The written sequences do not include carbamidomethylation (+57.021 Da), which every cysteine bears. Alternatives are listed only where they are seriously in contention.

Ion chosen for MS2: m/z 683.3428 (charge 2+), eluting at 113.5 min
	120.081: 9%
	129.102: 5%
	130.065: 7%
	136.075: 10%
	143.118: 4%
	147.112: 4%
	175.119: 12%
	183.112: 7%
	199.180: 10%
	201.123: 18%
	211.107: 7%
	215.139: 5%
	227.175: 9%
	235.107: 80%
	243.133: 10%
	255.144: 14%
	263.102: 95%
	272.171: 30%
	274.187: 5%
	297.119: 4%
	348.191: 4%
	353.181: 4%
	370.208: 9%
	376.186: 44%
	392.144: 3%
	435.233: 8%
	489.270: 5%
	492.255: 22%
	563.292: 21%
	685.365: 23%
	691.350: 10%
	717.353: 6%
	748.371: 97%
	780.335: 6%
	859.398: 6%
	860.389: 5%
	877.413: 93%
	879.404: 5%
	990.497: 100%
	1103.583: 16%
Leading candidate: DFILEGQAGYPR
Certainty: confident
Elemental formula: C62H92N16O19
Mass error: -1.0 ppm
Intensity explained: 86%
Cleavages seen: 10 of 11
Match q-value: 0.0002
Order not shown by the fragments: D1-F2
Marked peaks: 175.119: y1 +R | 272.171: y2 +P | 435.233: y3 +Y | 492.255: y4 +G | 563.292: y5 +A | 691.350: y6 +Q | 748.371: y7 +G | 877.413: y8 +E | 990.497: y9 +L | 1103.583: y10 +I | 263.102: b2 +DF | 376.186: b3 +I | 489.270: b4 +L | 255.144: y2-NH3 | 859.398: y8-H2O | 860.389: y8-NH3 | 235.107: a2 | 348.191: a3 | 199.180: internal IL-CO | 215.139: internal LE-CO | 227.175: internal IL | 243.133: internal LE | 120.081: immonium F | 136.075: immonium Y

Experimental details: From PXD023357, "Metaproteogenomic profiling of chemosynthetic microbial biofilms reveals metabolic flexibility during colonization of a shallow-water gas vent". Sample conditions: organism: microbial mat metagenome (Epsilon- and Gammaproteobacteria); material: filamentous microbial biofilm; setting: shallow-water marine gas vent, about 3 m depth; extract: total protein, Laemmli buffer and urea, in-gel trypsin digest; method: label-free nanoLC-MS/MS, C18, Q Exactive HF, data-dependent acquisition. Peptides were generated by digestion with trypsin.